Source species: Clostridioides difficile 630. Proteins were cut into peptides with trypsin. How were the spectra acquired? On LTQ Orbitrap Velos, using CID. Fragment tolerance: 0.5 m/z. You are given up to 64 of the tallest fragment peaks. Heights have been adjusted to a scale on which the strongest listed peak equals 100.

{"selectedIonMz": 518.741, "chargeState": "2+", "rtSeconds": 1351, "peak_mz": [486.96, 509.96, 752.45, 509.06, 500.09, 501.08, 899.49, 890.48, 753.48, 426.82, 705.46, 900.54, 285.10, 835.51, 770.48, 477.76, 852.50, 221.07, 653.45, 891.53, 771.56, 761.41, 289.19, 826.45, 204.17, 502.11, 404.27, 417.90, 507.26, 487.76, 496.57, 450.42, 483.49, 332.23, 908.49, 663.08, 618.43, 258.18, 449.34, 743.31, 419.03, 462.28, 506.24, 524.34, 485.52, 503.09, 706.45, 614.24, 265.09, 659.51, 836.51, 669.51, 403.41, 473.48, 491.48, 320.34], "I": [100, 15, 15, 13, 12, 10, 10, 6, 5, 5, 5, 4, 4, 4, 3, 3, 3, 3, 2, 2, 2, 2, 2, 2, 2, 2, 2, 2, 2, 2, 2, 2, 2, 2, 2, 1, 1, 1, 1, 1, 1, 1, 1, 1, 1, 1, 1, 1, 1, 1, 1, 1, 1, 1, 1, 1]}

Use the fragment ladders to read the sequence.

The precursor at m/z 518.741, charge 2+, has a neutral mass of 1035.467 Da.

Starting from water plus a proton (19.018), the y series reads from the C-terminus:
y ion 653.45: +634.43 = a stretch of undetermined residues
y ion 752.45: +99.00 = V
y ion 899.49: +147.04 = a gap consistent with F, or M(+15.99)
Taking the last y ion from MH+ leaves 136.98 = H

Start at 1.007 (a proton) and follow the b series from the N-terminus:
b2 285.10: +284.09 = tentatively F + H, or H + M(+15.99), or K/Q + R, order unknown
b ion 761.41: +476.31 = a stretch of undetermined residues
b ion 890.48: +129.07 = E
Remainder from the last b ion to MH+ minus water: 127.98 = K/Q

Joining the ladders at b 761.41 and y 653.45: 377.38 = a stretch of undetermined residues

Together the steps give H<147.04>V<377.38>E(K/Q), with each open stretch written as its mass.

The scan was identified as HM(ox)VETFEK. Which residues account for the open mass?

147.04 Da is M(ox), whose residues add up to 147.035.
377.38 Da is ETF, whose residues add up to 377.159.
Peptide mass: 1035.470 Da (calculated).

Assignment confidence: near certain
Ion assignments: 509.96 (prec-H2O²⁺) | 752.45 (y6) | 899.49 (y7) | 890.48 (b7) | 753.48 (y6 iso1) | 900.54 (y7 iso1) | 285.10 (b2) | 653.45 (y5) | 891.53 (b7 iso1) | 761.41 (b6)